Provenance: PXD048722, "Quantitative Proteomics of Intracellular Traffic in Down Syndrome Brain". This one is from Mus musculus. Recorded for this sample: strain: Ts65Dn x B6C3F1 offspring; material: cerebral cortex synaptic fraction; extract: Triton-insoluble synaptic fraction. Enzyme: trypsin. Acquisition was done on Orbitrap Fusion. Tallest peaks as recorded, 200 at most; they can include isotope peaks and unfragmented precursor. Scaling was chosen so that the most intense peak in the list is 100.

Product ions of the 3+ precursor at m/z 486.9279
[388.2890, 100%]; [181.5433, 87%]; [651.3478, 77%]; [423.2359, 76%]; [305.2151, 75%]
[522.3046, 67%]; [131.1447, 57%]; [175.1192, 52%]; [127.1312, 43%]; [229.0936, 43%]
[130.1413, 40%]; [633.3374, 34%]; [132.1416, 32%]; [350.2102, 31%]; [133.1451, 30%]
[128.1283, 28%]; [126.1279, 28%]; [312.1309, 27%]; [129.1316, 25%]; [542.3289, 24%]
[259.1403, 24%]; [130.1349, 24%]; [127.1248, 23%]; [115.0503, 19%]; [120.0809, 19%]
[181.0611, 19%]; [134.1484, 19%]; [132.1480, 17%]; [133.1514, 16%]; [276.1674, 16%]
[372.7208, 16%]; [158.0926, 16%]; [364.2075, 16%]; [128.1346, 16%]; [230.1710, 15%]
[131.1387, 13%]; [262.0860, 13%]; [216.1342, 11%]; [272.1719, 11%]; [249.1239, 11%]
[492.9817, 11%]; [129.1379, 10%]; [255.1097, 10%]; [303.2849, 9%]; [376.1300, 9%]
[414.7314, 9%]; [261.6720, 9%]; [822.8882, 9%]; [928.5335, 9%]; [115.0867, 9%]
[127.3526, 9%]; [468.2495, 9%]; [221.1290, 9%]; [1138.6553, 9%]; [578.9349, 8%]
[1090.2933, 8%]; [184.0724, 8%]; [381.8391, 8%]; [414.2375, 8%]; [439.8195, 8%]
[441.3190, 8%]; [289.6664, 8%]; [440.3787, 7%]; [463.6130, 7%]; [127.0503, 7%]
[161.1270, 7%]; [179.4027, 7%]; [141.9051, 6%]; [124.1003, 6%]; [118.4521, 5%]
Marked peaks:
175.1192 y1 +R
276.1674 y2 +T
423.2359 y3 +F
522.3046 y4 +V
651.3478 y5 +E
542.3289 y6^2+ +K(tmtpro)
115.0503 b2 +GG
229.0936 b3 +N
376.1300 b4 +M(ox)
158.0926 y1-17
259.1403 y2-17
633.3374 y5-18
312.1309 b4-64
221.1290 int. FT-28
249.1239 int. FT
262.0860 int. NM(ox)
120.0809 Imm-F
305.2151 tag ion
126.1279 tag reporter
127.1248 tag reporter
127.1312 tag reporter
128.1283 tag reporter
128.1346 tag reporter
129.1316 tag reporter
129.1379 tag reporter
130.1349 tag reporter
130.1413 tag reporter
131.1387 tag reporter
131.1447 tag reporter
132.1416 tag reporter
132.1480 tag reporter
133.1451 tag reporter
133.1514 tag reporter
134.1484 tag reporter
Assignment: GGNM(ox)K(tmtpro)EVFTR (0.99)
Mods: oxidation on M4 and a TMTpro tag on K5 | Formula: C56[13C]7H104N16[15N]2O19S | Bonds covered: 8 of 9 | From protein: Creatine kinase B-type (Ckb, Q04447) | Residues: 243-252 | Taxon: Mus musculus